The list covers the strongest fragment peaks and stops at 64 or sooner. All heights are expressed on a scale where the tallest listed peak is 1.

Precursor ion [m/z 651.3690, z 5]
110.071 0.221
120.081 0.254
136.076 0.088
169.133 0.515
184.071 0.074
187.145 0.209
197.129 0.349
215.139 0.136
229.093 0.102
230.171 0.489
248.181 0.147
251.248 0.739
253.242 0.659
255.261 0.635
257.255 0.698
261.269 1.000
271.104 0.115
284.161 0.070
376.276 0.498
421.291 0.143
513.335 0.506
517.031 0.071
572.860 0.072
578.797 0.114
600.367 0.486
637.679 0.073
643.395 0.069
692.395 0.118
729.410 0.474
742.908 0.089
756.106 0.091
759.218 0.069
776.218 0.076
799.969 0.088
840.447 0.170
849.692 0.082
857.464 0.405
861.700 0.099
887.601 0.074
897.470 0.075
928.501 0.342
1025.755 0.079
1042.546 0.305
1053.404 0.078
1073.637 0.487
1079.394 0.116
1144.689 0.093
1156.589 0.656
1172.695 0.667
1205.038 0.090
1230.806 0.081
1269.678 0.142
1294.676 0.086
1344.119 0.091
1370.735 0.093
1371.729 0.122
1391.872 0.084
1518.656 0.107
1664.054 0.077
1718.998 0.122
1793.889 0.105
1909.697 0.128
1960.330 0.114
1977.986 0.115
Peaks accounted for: y1 at 376.276 | y2 at 513.335 | y3 at 600.367 | y4 at 729.410 | y5 at 857.464 | y6 at 928.501 | y7 at 1042.546 | y8 at 1156.589 | y8^2+ at 578.797 | y9 at 1269.678 | y10 at 1370.735 | b6 at 1073.637 | b7 at 1172.695 | b8^2+ at 643.395 | y5-NH3 at 840.447 | int(SPV) at 284.161 | immonium H at 110.071 | whole tag at 230.171 | y10 isotope at 1371.729
Putative peptide: [+229.1629]-K[+229.1629]LGSDNVISNSPVLTINNAQESHK[+229.1629], probability 0.99
Modifications: a TMT 6/10/11-plex tag on the N-terminus, a TMT 6/10/11-plex tag on K1 and a TMT 6/10/11-plex tag on K24
Theoretical neutral mass: 3251.8082 Da
Error: +0.1 ppm
Backbone bonds with an ion: 13 of 23
Observed mass: 3251.809 Da

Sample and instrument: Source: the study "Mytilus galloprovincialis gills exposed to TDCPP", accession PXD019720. Organism(s): Mytilus galloprovincialis. Sample details: run type: fraction series; material: gills; mixed conditions: control, solvent control (acetone) and TDCPP 10 µg/L at 7 and 28 days; extract: high pH reversed-phase peptide fraction; fraction: fraction 6. The protease used was trypsin. Tandem mass spectra were obtained on LTQ Orbitrap Elite.